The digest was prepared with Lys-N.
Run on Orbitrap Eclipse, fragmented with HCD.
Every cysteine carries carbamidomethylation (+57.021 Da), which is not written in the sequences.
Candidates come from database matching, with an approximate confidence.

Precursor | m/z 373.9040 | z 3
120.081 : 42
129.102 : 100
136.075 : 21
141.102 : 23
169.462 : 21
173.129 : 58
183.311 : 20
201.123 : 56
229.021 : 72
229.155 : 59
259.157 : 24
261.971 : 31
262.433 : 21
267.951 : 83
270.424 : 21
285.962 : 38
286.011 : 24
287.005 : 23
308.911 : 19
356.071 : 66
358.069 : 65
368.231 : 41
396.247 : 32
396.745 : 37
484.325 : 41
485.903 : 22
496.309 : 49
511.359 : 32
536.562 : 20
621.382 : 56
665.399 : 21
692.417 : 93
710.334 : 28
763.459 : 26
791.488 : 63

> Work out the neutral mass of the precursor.
Neutral mass: 1118.690 Da; formula: (m/z − 1.00728) × 3.

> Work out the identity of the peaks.
229.155  y2 +PL
484.325  y4 +RV
621.382  y5 +H
692.417  y6 +A
791.488  y7 +V
396.247  y7 2+
496.309  y9 2+ +SL
396.745  b7 2+
368.231  p-NH3 3+

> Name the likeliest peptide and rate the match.
KSLVAHRVPL (confident)

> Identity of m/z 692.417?
The peak at m/z 692.417 is the ion y6, which here means the last 6 residues (AHRVPL), charge 1+.

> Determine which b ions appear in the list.
b7.

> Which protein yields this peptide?
Misshapen-like kinase 1 (MINK1, Q8N4C8), residues 580 to 589.

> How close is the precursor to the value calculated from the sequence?
Error in ppm: -2.0 (calculated m/z 373.9047).